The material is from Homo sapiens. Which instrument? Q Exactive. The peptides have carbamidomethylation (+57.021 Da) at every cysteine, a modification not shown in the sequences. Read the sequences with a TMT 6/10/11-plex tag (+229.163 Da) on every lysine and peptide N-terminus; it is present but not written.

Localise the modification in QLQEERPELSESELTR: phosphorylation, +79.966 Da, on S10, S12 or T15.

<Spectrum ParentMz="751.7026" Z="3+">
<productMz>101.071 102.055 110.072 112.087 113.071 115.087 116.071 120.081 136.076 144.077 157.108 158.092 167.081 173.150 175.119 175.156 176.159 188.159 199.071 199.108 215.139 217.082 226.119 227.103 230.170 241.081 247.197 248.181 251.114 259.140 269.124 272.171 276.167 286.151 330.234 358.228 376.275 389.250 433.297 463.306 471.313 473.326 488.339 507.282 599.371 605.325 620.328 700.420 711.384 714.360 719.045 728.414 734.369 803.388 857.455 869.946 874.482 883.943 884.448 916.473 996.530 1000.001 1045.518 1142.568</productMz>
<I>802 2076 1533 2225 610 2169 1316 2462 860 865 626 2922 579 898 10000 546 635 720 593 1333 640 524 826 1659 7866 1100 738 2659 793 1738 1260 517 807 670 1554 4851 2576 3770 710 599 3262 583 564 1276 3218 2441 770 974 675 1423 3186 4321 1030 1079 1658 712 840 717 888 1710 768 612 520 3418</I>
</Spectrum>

Modification at S10 explains y5 at 605.325 and y6 at 734.369; modification at S12 does not. The fragment evidence, y3 at 389.250, y5 at 605.325 and y6 at 734.369, agrees with S10 but not with T15. site: S10 | peptide: QLQEERPELS[+79.9663]ESELTR.

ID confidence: very strong, 99%
Fragment ions: y1 = 175.119 | y2 = 276.167 | y3 = 389.250 | y5 = 605.325 | y6 = 734.369 | b1 = 358.228 | b2 = 471.313 | b3 = 599.371 | b4 = 728.414 | b5 = 857.455 | b6^2 = 507.282 | b8^2 = 620.328 | y1-18 = 157.108 | y1-17 = 158.092 | y2-17 = 259.140 | y7-98 = 803.388 | y8-98 = 916.473 | y9-98 = 1045.518 | y10-98 = 1142.568 | y12-98^2 = 714.360 | b4-17 = 711.384 | b6-17 = 996.530 | b13-98^2 = 883.943 | a1 = 330.234 | a4 = 700.420 | precursor-98^3 = 719.045 | int. ES-18 = 199.071 | int. PE-28 = 199.108 | int. LT = 215.139 | int. ES = 217.082 | int. PE = 227.103 | int. ER = 286.151 | imm. Q = 101.071 | imm. E = 102.055 | imm. R-17 = 112.087 | tag ion = 230.170 | b13-98^2 iso1 = 884.448